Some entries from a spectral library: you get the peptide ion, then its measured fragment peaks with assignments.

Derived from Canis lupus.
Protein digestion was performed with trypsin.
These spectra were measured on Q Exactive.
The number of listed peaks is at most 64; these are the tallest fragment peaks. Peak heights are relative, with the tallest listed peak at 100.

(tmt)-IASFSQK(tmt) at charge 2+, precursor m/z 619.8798
101.0710 -> I=2 [imm Q]
102.0549 -> I=2
110.0713 -> I=25
112.0870 -> I=2
120.0809 -> I=14 [imm F]
133.0434 -> I=3
136.0758 -> I=6
156.0773 -> I=2
157.1330 -> I=1
159.0919 -> I=1
173.1495 -> I=5
175.1190 -> I=4
175.1567 -> I=5
183.1496 -> I=1
186.1533 -> I=4
188.1599 -> I=6
229.1677 -> I=4
230.1705 -> I=100 [cleaved tag]
248.1813 -> I=6
257.1712 -> I=6
292.6899 -> I=1
313.2442 -> I=1
315.2599 -> I=23 [a1]
329.2383 -> I=2
342.2730 -> I=2
343.2547 -> I=27 [b1]
376.2761 -> I=26 [y1]
386.2975 -> I=2 [a2]
414.2921 -> I=15 [b2]
471.3151 -> I=2
473.3295 -> I=4 [a3]
475.3448 -> I=2
483.3136 -> I=2 [b3-H2O]
487.3073 -> I=1 [y2-NH3]
501.3239 -> I=12 [b3]
504.3360 -> I=6 [y2]
513.3342 -> I=5
520.3323 -> I=2
564.3551 -> I=1
584.3734 -> I=4
588.3499 -> I=3
591.3680 -> I=12 [y3]
604.8728 -> I=1
610.8740 -> I=3 [p-H2O^2+]
611.3707 -> I=4 [p-NH3^2+]
630.3842 -> I=2 [b4-H2O]
648.3939 -> I=6 [b4]
707.4229 -> I=1
735.4205 -> I=4 [b5]
738.4377 -> I=7 [y4]
807.4590 -> I=1 [y5-H2O]
825.4688 -> I=11 [y5]
835.4805 -> I=1
863.4808 -> I=4 [b6]
878.4888 -> I=1 [y6-H2O]
881.4984 -> I=5
896.5047 -> I=24 [y6]
1009.5900 -> I=7
1063.6232 -> I=2
1064.6077 -> I=2
1080.6265 -> I=9
1081.6277 -> I=21
1082.6288 -> I=26
1086.6268 -> I=1
Confidence in the match: 99%

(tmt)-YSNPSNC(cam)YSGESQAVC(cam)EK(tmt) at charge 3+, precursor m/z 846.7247
101.0710 -> I=6 [imm Q]
102.0548 -> I=6 [imm E]
132.0769 -> I=6
133.0430 -> I=22 [imm C(cam)]
136.0758 -> I=68 [imm Y]
145.0607 -> I=5 [int(SG)]
158.0928 -> I=5
175.1191 -> I=28
175.1559 -> I=5
187.0716 -> I=11 [int(GE)]
199.0713 -> I=7
200.1025 -> I=5 [int(QA)]
216.0982 -> I=22 [int(SQ)]
230.1705 -> I=58 [cleaved tag]
256.0934 -> I=5 [int(SGE-H2O)]
273.2118 -> I=5
274.1031 -> I=15 [int(SGE)]
275.0822 -> I=6 [int(NC(cam))]
281.1257 -> I=5 [int(SNP-H2O)]
287.1356 -> I=12 [int(SQA)]
296.1068 -> I=8
299.1365 -> I=5 [int(SNP)]
301.2081 -> I=8
333.1784 -> I=9 [y3^2+]
376.2762 -> I=48 [y1]
380.6955 -> I=8
393.2334 -> I=9 [b1]
430.2505 -> I=6
437.7150 -> I=7
480.2659 -> I=13 [b2]
481.2299 -> I=17
505.3183 -> I=32 [y2]
526.7376 -> I=22
545.2776 -> I=20
566.3148 -> I=9 [a3]
594.3096 -> I=75 [b3]
646.3239 -> I=6
665.3492 -> I=100 [y3]
717.3636 -> I=12
760.3845 -> I=6 [b5-H2O]
764.4185 -> I=55 [y4]
778.3946 -> I=21 [b5]
816.4298 -> I=15
835.4556 -> I=39 [y5]
864.4474 -> I=4 [a6]
887.8821 -> I=6
892.4376 -> I=32 [b6]
946.5013 -> I=4
961.4578 -> I=10
963.5106 -> I=11 [y6]
979.4946 -> I=9
1024.4757 -> I=9 [a7]
1050.5466 -> I=18 [y7]
1052.4659 -> I=23 [b7]
1147.5167 -> I=5
1148.5079 -> I=12
1187.5413 -> I=6 [a8]
1215.5336 -> I=14 [b8]
1236.6067 -> I=8 [y9]
1302.5629 -> I=11 [b9]
1323.6444 -> I=11 [y10]
1488.6345 -> I=8 [b11]
1518.6470 -> I=5
1535.6527 -> I=17
Confidence in the match: 99%